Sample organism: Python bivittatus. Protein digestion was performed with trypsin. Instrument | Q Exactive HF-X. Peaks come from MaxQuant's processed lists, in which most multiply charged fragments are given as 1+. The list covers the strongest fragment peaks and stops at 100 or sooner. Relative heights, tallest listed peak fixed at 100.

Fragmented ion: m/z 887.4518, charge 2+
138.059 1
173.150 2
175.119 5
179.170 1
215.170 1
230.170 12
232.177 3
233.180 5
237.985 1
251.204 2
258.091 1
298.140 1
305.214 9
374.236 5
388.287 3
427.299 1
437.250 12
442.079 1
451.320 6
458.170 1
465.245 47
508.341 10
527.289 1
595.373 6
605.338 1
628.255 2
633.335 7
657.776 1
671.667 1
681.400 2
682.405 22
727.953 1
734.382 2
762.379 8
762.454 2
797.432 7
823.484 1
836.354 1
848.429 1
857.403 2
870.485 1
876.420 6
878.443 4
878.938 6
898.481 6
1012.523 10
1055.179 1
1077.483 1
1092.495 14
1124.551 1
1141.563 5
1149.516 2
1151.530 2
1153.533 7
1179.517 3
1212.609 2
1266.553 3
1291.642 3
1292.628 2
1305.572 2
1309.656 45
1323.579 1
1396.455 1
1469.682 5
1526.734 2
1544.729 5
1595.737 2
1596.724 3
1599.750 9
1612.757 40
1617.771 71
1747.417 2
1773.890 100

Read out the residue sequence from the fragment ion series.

A neutral mass of 1772.889 Da follows from the precursor at m/z 887.4518 with charge 2+.

Stepping through the y ions from the C-terminus, beginning from water plus a proton (19.018):
y1 451.320: +432.302 = K(+304.21)
y2 508.341: +57.021 = G
y3 595.373: +87.032 = S
y4 682.405: +87.032 = S
y5 797.432: +115.027 = D
y6 898.481: +101.049 = T
y7 1012.523: +114.042 = N
y8 1141.563: +129.040 = E
y9 1212.609: +71.046 = A
y10 1309.656: +97.047 = P
MH+ - last y ion: 464.24 = C(+57.02) with the terminal +304.21

In the b series, reading runs from the N-terminus and begins at a proton (1.007):
b1 465.245: +464.238 = C(+57.02) with the terminal +304.21
b3 633.335: +168.090 = a mass that would fit A + P
b4 762.379: +129.044 = E
b5 876.420: +114.041 = N
b7 1092.495: +216.075 = a mass that would fit D + T, or E + S
b8 1179.517: +87.022 = S
b9 1266.553: +87.036 = S
b10 1323.579: +57.026 = G
Between the last b ion and the whole peptide (MH+ - H2O): 432.31 = K(+304.21)

Assigned peptide (tmtpro)-C(cam)PAENTDSSGK(tmtpro), theoretical mass 1772.886 Da.

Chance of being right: 0.99
Peak identities:
451.320 y1
508.341 y2
595.373 y3
682.405 y4
797.432 y5
898.481 y6
1012.523 y7
1141.563 y8
1212.609 y9
1309.656 y10
465.245 b1
633.335 b3
762.379 b4
876.420 b5
1092.495 b7
1179.517 b8
1266.553 b9
1323.579 b10
1291.642 y10-H2O
1292.628 y10-NH3
1305.572 b10-H2O
437.250 a1
605.338 a3
734.382 a4
848.429 a5
1151.530 a8
878.443 parent-H2O++
878.938 parent-NH3++
1773.890 parent
298.140 int PAE
628.255 int PAENTD
305.214 tag ion